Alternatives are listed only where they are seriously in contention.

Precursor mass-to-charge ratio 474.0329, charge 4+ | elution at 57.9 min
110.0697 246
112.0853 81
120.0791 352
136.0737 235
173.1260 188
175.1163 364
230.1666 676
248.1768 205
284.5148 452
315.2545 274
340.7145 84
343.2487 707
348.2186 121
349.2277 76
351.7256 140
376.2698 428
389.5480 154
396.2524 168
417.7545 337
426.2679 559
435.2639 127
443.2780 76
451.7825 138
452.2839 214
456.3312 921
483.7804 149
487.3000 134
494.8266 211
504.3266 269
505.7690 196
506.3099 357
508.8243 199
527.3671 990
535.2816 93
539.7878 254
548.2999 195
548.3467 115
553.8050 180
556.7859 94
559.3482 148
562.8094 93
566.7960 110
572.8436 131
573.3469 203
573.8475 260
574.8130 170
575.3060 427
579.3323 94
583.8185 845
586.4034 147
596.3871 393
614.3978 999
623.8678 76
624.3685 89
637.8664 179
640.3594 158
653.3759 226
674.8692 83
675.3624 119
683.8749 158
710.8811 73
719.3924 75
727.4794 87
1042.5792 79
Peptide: [+229.1629]-LLASIAEDYRK[+229.1629]R (confident, 99%)
Calculated mass: 1892.1249 Da
Precursor mass error: -11.8 ppm
Bonds covered: 9 of 11
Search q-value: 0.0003
Protein match: GTPase-activating protein and VPS9 domain-containing protein 1 (Gapvd1, Q6PAR5)
Location: 1179-1190
Stretches of unproven order: Y9-K11
Matched peaks:
175.1163 → y1
426.2679 → y4^2
284.5148 → y4^3
483.7804 → y5^2
548.2999 → y6^2
583.8185 → y7^2
389.5480 → y7^3
640.3594 → y8^2
683.8749 → y9^2
719.3924 → y10^2
343.2487 → b1
456.3312 → b2
527.3671 → b3
614.3978 → b4
727.4794 → b5
1042.5792 → b8
417.7545 → y4-17^2
539.7878 → y6-17^2
574.8130 → y7-18^2
575.3060 → y7-17^2
674.8692 → y9-18^2
675.3624 → y9-17^2
710.8811 → y10-17^2
596.3871 → b4-18
315.2545 → a1
586.4034 → a4
112.0853 → imm. R-17
136.0737 → imm. Y
230.1666 → tag ion

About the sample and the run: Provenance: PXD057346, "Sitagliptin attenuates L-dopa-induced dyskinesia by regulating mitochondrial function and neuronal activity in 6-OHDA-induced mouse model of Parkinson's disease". Source species: Mus musculus. Sample conditions: run type: fraction series; material: striatum; mixed conditions: vehicle + L-dopa and sitagliptin + L-dopa; fraction: fraction 01. Cleavage enzyme: trypsin. Which instrument and fragmentation? Orbitrap Exploris 240 and HCD.